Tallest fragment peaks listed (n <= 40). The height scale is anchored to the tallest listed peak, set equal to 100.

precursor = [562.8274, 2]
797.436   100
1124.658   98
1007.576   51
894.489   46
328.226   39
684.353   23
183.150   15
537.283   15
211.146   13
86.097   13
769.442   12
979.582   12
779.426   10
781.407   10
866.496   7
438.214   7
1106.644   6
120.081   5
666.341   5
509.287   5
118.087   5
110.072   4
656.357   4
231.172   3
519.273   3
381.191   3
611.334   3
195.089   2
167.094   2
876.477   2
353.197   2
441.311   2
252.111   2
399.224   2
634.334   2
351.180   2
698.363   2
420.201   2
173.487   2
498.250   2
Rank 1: SVGHGVFLPLV
P(correct): 99%
Mods: none | Calculated monoisotopic mass: 1123.6390 Da | Matched intensity: 95% | Cleavages seen: 7 of 10 | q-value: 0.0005 | Protein match: Sushi domain-containing protein 6 (SUSD6, Q92537) | Protein positions: 18-28 | Organism: Homo sapiens | Precursor neutral mass: 1123.640 Da
Annotation:
86.097: imm(L/I)
110.072: imm(H)
118.087: y1
120.081: imm(F)
167.094: int. GH-CO
183.150: int. LP-CO
195.089: int. GH
211.146: int. LP
231.172: y2
252.111: int. GHG
328.226: y3
351.180: int. VGHG
353.197: a4
381.191: b4
399.224: b8²⁺
420.201: b5-H2O
438.214: b5
441.311: y4
509.287: a6
519.273: b6-H2O
537.283: b6
656.357: a7
666.341: b7-H2O
684.353: b7
769.442: a8
779.426: b8-H2O
797.436: b8
866.496: a9
876.477: b9-H2O
894.489: b9
979.582: a10
1007.576: b10
1124.658: p

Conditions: The sample under study is from Homo sapiens. The study characterises the HLA class I immunopeptidome of an Ewing sarcoma cell line expressing HLA-A*02:01 to find presented epitopes of the tumour-associated antigen LOXHD1. Cells were analysed before and after interferon gamma exposure, and the eluted peptides were fractionated into pools before LC-MS. The sample: run type: fraction series; strain: SK-N-MC expressing HLA-A*02:01; material: cells; health: Ewing sarcoma; treatment: untreated; extract: HLA class I peptides (bb7.2 immunoprecipitation); fraction: 8. Digestion protocol: none (no protease). For these measurements the instrument was Orbitrap Fusion.